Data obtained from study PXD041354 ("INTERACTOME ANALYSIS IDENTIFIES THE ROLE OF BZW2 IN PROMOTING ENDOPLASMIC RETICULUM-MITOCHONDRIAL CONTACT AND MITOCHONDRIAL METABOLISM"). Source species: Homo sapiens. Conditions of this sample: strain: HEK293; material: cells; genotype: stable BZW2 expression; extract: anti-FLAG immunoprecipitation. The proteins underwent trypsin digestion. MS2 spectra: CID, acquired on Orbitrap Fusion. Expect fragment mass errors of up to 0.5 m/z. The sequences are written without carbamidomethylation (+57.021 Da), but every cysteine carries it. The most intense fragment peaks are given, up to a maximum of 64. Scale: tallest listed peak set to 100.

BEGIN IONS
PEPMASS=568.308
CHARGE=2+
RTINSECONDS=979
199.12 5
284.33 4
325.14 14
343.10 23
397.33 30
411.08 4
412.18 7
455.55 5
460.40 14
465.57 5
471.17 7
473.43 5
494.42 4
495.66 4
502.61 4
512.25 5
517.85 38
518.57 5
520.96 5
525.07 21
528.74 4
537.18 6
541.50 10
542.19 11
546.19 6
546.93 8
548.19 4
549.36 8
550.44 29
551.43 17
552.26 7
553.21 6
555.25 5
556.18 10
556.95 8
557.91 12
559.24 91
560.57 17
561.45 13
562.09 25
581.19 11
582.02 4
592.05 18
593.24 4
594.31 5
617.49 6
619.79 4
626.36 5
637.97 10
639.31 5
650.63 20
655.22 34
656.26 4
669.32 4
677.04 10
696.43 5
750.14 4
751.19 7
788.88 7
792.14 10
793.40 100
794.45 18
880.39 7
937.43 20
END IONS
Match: TPGSPGNLQVR[Label:13C(6)15N(4)] (99%)
Modifications: a heavy SILAC label on R11; Elemental formula: C41[13C]6H80N12[15N]4O16; Monoisotopic mass: 1134.6021 Da; Backbone bonds with an ion: 8 of 10; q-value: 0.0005
Fragment ions: 199.12 [b2]; 284.33 [y2]; 325.14 [b4-H2O]; 343.10 [b4]; 397.33 [y7^2]; 412.18 [y3]; 460.40 [y9-H2O^2]; 517.85 [y10^2]; 525.07 [y4]; 559.24 [precursor-H2O^2]; 594.31 [b7-NH3]; 639.31 [y5]; 793.40 [y7]; 794.45 [y7 M+1]; 880.39 [y8]; 937.43 [y9]